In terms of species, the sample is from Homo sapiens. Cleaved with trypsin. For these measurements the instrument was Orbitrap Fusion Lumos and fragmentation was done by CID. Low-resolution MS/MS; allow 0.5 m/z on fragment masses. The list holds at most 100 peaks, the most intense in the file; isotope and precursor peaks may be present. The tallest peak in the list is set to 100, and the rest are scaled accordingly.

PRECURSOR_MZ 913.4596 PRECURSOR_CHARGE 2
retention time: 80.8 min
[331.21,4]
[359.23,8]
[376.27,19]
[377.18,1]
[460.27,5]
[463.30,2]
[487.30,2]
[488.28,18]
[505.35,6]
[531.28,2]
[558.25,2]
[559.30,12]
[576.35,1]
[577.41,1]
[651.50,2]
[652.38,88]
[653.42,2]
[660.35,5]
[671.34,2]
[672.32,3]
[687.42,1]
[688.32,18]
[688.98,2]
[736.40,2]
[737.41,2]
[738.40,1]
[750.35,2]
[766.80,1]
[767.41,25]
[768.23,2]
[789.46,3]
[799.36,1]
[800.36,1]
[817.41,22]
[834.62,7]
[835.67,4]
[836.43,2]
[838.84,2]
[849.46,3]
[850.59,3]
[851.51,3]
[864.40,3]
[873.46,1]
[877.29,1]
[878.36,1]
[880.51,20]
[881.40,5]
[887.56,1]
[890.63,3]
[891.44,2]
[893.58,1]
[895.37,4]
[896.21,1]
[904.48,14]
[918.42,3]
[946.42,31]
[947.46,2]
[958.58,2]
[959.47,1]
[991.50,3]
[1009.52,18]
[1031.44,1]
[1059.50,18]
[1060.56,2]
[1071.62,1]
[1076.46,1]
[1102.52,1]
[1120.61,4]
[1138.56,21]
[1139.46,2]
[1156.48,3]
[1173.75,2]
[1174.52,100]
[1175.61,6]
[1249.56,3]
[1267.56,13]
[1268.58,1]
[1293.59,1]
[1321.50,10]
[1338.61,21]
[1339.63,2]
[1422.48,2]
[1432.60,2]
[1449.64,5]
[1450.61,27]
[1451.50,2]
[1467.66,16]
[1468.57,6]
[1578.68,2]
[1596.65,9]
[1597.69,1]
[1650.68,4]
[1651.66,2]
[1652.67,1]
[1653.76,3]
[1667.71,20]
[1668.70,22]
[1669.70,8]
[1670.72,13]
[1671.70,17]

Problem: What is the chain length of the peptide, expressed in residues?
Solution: The peptide is 11 residues long.

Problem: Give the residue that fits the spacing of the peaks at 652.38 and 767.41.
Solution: Taking the difference yields 115.03, in agreement with aspartate (D), residue mass 115.03.

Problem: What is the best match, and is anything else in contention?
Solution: [+229.1629]-EEAEEEIDFEK[+229.1629], probability 0.99

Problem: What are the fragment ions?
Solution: y(1) (376.27), y(2) (505.35), y(3) (652.38), y(4) (767.41), y(5) (880.51), y(6) (1009.52), y(7) (1138.56), y(8) (1267.56), y(9) (1338.61), y(10) (1467.66), b(1) (359.23), b(2) (488.28), b(3) (559.30), b(4) (688.32), b(5) (817.41), b(6) (946.42), b(7) (1059.50), b(8) (1174.52), b(9) (1321.50), b(10) (1450.61), y(6)-H2O (991.50), y(7)-H2O (1120.61), y(8)-H2O (1249.56), y(10)-H2O (1449.64), b(8)-H2O (1156.48), b(10)-H2O (1432.60), a(1) (331.21), a(2) (460.27), a(4) (660.35), a(5) (789.46), a(6) (918.42), precursor-H2O++ (904.48), y(1) iso1 (377.18), y(3) iso1 (653.42), y(4) iso1 (768.23), y(5) iso1 (881.40), b(6) iso1 (947.46), b(7) iso1 (1060.56), y(7) iso1 (1139.46), b(8) iso1 (1175.61), y(8) iso1 (1268.58), y(9) iso1 (1339.63), b(10) iso1 (1451.50), y(10) iso1 (1468.57)

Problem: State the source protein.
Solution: Superkiller complex protein 2 (SKIC2, Q15477), residues 171 to 181.

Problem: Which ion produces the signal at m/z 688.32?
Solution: The peak at m/z 688.32 is b(4): the first 4 residues (EEAE), charge 1+.

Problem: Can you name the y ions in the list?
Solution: y1, y2, y3, y4, y5, y6, y7, y8, y9 and y10.

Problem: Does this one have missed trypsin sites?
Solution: No.